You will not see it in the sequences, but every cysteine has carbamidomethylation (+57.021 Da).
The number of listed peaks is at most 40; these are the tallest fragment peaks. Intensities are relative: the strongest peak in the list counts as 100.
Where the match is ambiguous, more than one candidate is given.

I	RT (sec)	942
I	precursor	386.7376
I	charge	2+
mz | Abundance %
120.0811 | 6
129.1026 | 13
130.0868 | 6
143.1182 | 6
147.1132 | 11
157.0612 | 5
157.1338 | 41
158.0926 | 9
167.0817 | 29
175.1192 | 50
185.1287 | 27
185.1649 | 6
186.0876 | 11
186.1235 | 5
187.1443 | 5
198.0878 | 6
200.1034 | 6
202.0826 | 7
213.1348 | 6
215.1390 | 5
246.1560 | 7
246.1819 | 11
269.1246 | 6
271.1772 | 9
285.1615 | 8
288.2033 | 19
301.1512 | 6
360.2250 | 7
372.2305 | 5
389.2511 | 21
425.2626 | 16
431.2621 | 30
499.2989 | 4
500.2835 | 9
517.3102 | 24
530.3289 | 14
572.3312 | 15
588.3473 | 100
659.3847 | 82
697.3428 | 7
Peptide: LAAQTIR
Match probability: 99%
Formula: C33H61N11O10 | Monoisotopic mass: 771.4603 Da | Backbone bonds with an ion: 6 of 6 | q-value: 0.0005
Peaks accounted for: a2 (157.1338), y1-NH3 (158.0926), y1 (175.1192), b2 (185.1287), TI-CO internal (187.1443), AQ internal (200.1034), TI internal (215.1390), y2-NH3 (271.1772), y2 (288.2033), AQT internal (301.1512), y3 (389.2511), y4-H2O (499.2989), y4-NH3 (500.2835), y4 (517.3102), y5 (588.3473), y6 (659.3847)

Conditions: Sample from Moorella thermoacetica ATCC 39073. Proteomics of the Moorella thermoacetica-CdS photosynthetic biohybrid system, aiming to clarify electron transport, CO2 fixation and energy production. Sample conditions: strain: ATCC 39073. Protease: trypsin. Acquired on Orbitrap Fusion Lumos with HCD.